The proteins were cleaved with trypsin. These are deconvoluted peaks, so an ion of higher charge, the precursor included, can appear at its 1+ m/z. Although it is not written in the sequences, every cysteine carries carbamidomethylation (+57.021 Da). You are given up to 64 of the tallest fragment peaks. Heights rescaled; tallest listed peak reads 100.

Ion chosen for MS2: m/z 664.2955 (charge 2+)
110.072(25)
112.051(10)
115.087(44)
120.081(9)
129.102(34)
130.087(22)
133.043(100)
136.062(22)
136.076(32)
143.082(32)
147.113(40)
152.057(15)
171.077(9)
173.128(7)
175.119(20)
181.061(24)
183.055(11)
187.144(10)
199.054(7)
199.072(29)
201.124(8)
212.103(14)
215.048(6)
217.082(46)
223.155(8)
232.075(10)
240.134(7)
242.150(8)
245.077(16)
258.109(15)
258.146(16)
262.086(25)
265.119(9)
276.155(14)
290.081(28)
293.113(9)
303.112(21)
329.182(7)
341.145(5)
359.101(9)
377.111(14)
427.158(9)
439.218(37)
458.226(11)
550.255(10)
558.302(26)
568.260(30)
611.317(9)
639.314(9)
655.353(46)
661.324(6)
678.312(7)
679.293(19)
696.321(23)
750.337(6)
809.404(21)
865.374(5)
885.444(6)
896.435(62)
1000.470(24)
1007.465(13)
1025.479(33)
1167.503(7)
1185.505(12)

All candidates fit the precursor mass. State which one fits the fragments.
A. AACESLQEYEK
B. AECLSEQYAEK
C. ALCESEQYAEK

AACESLQEYEK (A). b and y ions that find a matching peak: 11 for A, 2 for B and 2 for C.

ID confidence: very strong, 99%
Annotated peaks: 147.11: y1, 276.16: y2, 439.22: y3, 568.26: y4, 696.32: y5, 809.40: y6, 896.44: y7, 1025.48: y8, 1185.51: y9, 143.08: b2, 303.11: b3, 129.10: y1-18, 130.09: y1-17, 258.15: y2-18, 550.26: y4-18, 678.31: y5-18, 679.29: y5-17, 1007.47: y8-18, 1167.50: y9-18, 115.09: a2, 173.13: int(SL-28), 199.07: int(ES-18), 201.12: int(SL), 217.08: int(ES), 232.08: int(AC), 242.15: int(LQ), 258.11: int(QE), 262.09: int(CE-28), 265.12: int(EY-28), 290.08: int(CE), 293.11: int(EY), 329.18: int(SLQ), 359.10: int(CES-18), 377.11: int(CES), 458.23: int(ESLQ), 133.04: immonium C(cam), 136.08: immonium Y